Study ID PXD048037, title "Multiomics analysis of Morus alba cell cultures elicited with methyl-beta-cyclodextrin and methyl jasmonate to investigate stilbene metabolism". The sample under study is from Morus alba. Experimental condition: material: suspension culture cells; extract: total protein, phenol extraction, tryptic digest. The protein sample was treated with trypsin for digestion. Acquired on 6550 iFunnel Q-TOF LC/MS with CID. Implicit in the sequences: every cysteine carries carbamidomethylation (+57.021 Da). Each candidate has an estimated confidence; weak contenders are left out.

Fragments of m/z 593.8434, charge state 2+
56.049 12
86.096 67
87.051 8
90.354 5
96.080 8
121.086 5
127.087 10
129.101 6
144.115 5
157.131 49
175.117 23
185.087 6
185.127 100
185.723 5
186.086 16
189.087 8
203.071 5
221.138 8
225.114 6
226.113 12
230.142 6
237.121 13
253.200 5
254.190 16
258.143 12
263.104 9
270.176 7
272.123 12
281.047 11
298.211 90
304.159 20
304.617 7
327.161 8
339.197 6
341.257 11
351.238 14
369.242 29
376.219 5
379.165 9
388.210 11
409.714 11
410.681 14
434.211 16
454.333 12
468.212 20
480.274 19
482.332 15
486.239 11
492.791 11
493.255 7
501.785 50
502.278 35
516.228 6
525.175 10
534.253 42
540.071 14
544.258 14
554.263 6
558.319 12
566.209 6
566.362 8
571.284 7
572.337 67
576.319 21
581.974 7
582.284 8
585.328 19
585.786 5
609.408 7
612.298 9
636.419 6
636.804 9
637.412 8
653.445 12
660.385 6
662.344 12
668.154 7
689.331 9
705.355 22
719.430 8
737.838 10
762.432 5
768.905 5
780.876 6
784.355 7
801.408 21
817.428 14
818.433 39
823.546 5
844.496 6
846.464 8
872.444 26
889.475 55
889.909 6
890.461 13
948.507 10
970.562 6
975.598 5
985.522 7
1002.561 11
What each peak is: 175.12 y1, 304.16 y2, 534.25 y4, 705.36 y5, 818.43 y6, 409.71 y6^2, 889.48 y7, 1002.56 y8, 501.79 y8^2, 558.32 y9^2, 185.13 b2, 298.21 b3, 482.33 b5, 653.45 b6, 801.41 y6-NH3, 872.44 y7-NH3, 985.52 y8-NH3, 351.24 b4-H2O, 636.42 b6-NH3, 157.13 a2, 585.33 precursor-NH3^2, 86.10 L/I immonium
Potential peptides:
#1 ALLALK(carb)TEER (medium)